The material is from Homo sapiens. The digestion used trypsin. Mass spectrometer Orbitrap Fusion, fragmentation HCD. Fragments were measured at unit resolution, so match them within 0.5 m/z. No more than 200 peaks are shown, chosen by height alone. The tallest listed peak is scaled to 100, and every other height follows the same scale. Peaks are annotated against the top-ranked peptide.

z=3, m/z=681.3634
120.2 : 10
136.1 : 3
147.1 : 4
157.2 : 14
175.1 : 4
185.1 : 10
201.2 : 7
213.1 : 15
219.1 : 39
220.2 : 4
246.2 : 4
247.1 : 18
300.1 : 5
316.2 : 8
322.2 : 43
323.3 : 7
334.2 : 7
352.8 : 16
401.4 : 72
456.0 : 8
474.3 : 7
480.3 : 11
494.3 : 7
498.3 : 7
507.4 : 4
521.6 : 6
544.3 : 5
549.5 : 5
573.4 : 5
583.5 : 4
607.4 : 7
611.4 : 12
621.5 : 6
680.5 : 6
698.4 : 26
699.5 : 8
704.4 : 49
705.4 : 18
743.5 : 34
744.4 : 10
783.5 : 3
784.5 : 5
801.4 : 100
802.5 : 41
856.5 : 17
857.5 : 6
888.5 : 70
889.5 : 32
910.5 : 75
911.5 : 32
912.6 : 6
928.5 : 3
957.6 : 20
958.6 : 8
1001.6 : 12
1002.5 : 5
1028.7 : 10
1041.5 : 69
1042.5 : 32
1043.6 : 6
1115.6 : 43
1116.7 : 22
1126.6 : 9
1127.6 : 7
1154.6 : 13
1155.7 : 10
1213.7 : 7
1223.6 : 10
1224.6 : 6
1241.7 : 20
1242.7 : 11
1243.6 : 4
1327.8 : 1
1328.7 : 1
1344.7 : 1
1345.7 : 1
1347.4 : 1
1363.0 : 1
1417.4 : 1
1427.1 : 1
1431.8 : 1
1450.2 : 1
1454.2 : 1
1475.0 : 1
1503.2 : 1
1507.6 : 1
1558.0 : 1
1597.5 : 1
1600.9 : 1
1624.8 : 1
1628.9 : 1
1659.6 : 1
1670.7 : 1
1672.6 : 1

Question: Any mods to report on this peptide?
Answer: Negative.

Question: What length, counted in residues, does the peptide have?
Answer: The peptide is 18 residues long.

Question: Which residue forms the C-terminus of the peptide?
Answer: R, arginine.

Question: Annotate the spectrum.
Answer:
* 175.1 = y1
* 322.2 = y2
* 219.1 = y3^2
* 494.3 = y4
* 607.4 = y5
* 704.4 = y6
* 352.8 = y6^2
* 801.4 = y7
* 401.4 = y7^2
* 888.5 = y8
* 1001.6 = y9
* 1344.7 = y12
* 1431.8 = y13
* 498.3 = b4
* 611.4 = b5
* 698.4 = b6
* 910.5 = b8
* 456.0 = b8^2
* 1041.5 = b9
* 521.6 = b9^2
* 1154.6 = b10
* 1241.7 = b11
* 621.5 = b11^2
* 157.2 = y1-H2O
* 783.5 = y7-H2O
* 480.3 = b4-H2O
* 1223.6 = b11-H2O
* 583.5 = a5
* 1126.6 = a10
* 120.2 = immonium F
* 699.5 = b6 iso1
* 705.4 = y6 iso1
* 802.5 = y7 iso1
* 889.5 = y8 iso1
* 911.5 = b8 iso1
* 1002.5 = y9 iso1
* 1042.5 = b9 iso1
* 1155.7 = b10 iso1
* 1242.7 = b11 iso1

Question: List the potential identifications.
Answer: LRDILSPDMISPPLGDFR (99%)

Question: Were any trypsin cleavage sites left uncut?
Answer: The number of missed sites is 1: after R2.